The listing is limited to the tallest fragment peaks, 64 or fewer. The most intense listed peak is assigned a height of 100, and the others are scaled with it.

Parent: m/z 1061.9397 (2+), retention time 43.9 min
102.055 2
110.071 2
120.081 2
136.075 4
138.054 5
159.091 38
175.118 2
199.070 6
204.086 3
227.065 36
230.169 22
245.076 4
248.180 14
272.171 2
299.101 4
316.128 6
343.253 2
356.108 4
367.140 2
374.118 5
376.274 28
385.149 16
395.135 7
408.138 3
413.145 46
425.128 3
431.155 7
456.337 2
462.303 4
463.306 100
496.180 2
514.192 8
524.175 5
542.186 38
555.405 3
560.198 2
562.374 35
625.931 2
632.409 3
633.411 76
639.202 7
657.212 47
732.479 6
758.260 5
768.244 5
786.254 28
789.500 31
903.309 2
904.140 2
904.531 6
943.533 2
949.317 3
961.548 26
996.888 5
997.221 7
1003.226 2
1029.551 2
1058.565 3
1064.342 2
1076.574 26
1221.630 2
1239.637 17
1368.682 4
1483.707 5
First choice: [+42.0106]-S[+79.9663]DWEDEYDGDGVAVSK[+229.1629]
P(correct): 99%
Also possible: none found
Modifications: acetylation on the N-terminus, phosphorylation on S1 and a TMT 6/10/11-plex tag on K16
Formula: C85[13C]4H129N19[15N]O38P
Monoisotopic mass: 2121.8619 Da
Share of listed intensity explained: 83%
Cleavages seen: 12 of 15
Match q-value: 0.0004
Source protein: RNA helicase (ddx43, B8A609)
Protein positions: 2-17
Taxon: Danio rerio
Neutral mass: 2121.865 Da
Residues whose order the peaks leave open: S1-E4
Matched peaks:
102.055 2 E immonium
110.071 2 ?
120.081 2 ?
136.075 4 Y immonium
138.054 5 ?
159.091 38 W immonium
175.118 2 ?
199.070 6 ?
204.086 3 ?
227.065 36 b2-H3PO4+
230.169 22 intact tag
245.076 4 ED internal
248.180 14 ?
272.171 2 ?
299.101 4 ?
316.128 6 WE internal
343.253 2 ?
356.108 4 EDE-H2O internal
367.140 2 ?
374.118 5 EDE internal
376.274 28 y1+
385.149 16 ?
395.135 7 ?
408.138 3 DEY internal
413.145 46 b3-H3PO4+
425.128 3 ?
431.155 7 DWE internal
456.337 2 ?
462.303 4 ?
463.306 100 y2+
496.180 2 ?
514.192 8 ?
524.175 5 ?
542.186 38 b4-H3PO4+
555.405 3 ?
560.198 2 WEDE internal
562.374 35 y3+
625.931 2 ?
632.409 3 ?
633.411 76 y4+
639.202 7 ?
657.212 47 b5-H3PO4+
732.479 6 y5+
758.260 5 ?
768.244 5 ?
786.254 28 b6-H3PO4+
789.500 31 y6+
903.309 2 ?
904.140 2 ?
904.531 6 y7+
943.533 2 y8-H2O+
949.317 3 b7-H3PO4+
961.548 26 y8+
996.888 5 ?
997.221 7 ?
1003.226 2 ?
1029.551 2 ?
1058.565 3 y9-H2O+
1064.342 2 b8-H3PO4+
1076.574 26 y9+
1221.630 2 y10-H2O+
1239.637 17 y10+
1368.682 4 y11+
1483.707 5 y12+

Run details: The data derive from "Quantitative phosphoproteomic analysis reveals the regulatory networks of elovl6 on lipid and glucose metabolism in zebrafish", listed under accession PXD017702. The sample under study is from Danio rerio. Sample details: material: liver; extract: IMAC phosphopeptide enrichment; tmt mix: wild type and elovl6 knockout livers. The proteins had been digested by trypsin. Mass spectrometer: Q Exactive Plus. Fragmentation method: HCD.